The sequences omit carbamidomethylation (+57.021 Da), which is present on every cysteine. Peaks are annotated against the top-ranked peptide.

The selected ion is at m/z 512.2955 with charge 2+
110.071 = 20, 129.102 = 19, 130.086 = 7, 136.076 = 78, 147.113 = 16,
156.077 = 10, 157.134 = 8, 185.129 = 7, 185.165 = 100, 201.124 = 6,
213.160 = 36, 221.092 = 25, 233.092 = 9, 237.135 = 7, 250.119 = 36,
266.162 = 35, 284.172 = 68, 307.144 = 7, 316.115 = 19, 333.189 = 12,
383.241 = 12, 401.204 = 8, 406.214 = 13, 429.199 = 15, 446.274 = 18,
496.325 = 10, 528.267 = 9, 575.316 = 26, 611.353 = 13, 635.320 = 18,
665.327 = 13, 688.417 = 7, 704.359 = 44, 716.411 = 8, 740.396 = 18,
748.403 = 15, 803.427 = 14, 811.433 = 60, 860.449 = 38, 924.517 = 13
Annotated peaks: 110.071 (imm. H) | 129.102 (y1-H2O) | 130.086 (y1-NH3) | 147.113 (y1) | 157.134 (internal LA-CO) | 185.129 (internal LA) | 185.165 (a2) | 213.160 (b2) | 237.135 (internal VH) | 266.162 (y2-H2O) | 284.172 (y2) | 316.115 (internal AED) | 383.241 (y3) | 429.199 (internal LAED) | 496.325 (y4) | 528.267 (b5) | 611.353 (y5) | 740.396 (y6) | 811.433 (y7) | 924.517 (y8)
Peptide matches:
#1 VLAEDLVHK 99%
Formula: C46H78N12O14 | Mass error: +0.4 ppm | Intensity explained: 55% | Cleavages seen: 8 of 8 | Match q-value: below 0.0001 | Source protein: DNA-directed RNA polymerase subunit beta' (rpoC, Q8RHI7) | Measured neutral mass: 1022.576 Da | Order not fixed by the main ion series: none

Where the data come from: The sample analysed here came from Fusobacterium nucleatum subsp. nucleatum ATCC 23726. The sample: strain: ATCC 23726; material: cells; genome: NZ_CP028109.1. The peptides come from proteins digested with trypsin. Spectra were acquired by HCD fragmentation; the instrument was Orbitrap Fusion.